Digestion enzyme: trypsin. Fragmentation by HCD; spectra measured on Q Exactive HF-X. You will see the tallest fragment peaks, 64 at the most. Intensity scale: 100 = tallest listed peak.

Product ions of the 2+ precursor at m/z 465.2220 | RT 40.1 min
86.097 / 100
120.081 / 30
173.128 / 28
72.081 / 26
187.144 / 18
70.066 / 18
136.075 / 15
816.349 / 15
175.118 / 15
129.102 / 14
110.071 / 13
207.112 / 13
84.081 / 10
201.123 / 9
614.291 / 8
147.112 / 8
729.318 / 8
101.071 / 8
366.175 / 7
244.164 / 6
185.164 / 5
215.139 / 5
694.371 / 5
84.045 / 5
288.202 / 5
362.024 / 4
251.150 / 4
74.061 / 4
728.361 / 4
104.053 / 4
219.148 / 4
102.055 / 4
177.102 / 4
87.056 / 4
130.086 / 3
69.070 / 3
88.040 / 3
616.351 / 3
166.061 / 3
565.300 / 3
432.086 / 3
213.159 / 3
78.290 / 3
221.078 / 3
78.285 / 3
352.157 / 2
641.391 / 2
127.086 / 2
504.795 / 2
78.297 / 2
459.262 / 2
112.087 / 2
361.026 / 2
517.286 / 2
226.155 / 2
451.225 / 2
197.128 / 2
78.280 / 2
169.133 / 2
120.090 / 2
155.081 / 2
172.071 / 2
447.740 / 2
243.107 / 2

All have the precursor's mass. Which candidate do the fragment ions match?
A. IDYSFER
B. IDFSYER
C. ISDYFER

ISDYFER, labeled C.

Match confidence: 99%
Labelled peaks:
imm. E-H2O	84.05
imm. L/I	86.10
imm. D	88.04
imm. E	102.06
imm. R-NH3	112.09
imm. F	120.08
imm. Y	136.08
a2	173.13
y1	175.12
b2	201.12
y3	451.23
y4	614.29
y5	729.32
y6	816.35